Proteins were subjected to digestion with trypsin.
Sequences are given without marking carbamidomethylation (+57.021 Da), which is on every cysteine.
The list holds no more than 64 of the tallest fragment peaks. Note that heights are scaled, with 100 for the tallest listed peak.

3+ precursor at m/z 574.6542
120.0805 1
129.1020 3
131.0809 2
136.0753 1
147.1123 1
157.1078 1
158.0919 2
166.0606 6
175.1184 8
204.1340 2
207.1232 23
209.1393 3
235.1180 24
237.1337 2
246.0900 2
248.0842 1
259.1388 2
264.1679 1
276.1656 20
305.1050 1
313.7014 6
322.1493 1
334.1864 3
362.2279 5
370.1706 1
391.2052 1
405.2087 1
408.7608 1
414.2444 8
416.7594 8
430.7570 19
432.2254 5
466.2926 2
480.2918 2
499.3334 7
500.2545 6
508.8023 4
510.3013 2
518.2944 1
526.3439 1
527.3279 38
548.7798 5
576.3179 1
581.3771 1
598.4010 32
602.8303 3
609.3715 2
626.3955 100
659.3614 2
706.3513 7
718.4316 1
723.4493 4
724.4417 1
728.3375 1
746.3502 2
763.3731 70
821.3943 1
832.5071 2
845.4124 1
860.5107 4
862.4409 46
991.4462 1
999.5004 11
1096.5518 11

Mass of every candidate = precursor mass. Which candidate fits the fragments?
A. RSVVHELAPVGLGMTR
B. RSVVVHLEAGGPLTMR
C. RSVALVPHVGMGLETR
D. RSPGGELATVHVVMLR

RSVALVPHVGMGLETR, option C. The number of matched b and y ions is 2 for A, 1 for B, 23 for C and 2 for D.

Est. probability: 99%
Matched peaks: 157.1078 = y1-H2O, 158.0919 = y1-NH3, 175.1184 = y1, 207.1232 = internal PH-CO, 209.1393 = internal HV-CO, 235.1180 = internal PH, 237.1337 = internal HV, 246.0900 = internal GMG, 259.1388 = y2-NH3, 264.1679 = b5++, 276.1656 = y2, 313.7014 = b6++, 334.1864 = internal VPH, 362.2279 = b7++, 391.2052 = internal PHVG, 405.2087 = y3, 414.2444 = b4, 430.7570 = b8++, 480.2918 = b9++, 499.3334 = a5, 500.2545 = y9++, 508.8023 = b10++, 510.3013 = b5-NH3, 518.2944 = y4, 527.3279 = b5, 548.7798 = y10++, 598.4010 = a6, 602.8303 = b12++, 609.3715 = b6-NH3, 626.3955 = b6, 706.3513 = y6, 723.4493 = b7, 746.3502 = y7-NH3, 763.3731 = y7, 832.5071 = a8, 845.4124 = y8-NH3, 860.5107 = b8, 862.4409 = y8, 999.5004 = y9, 1096.5518 = y10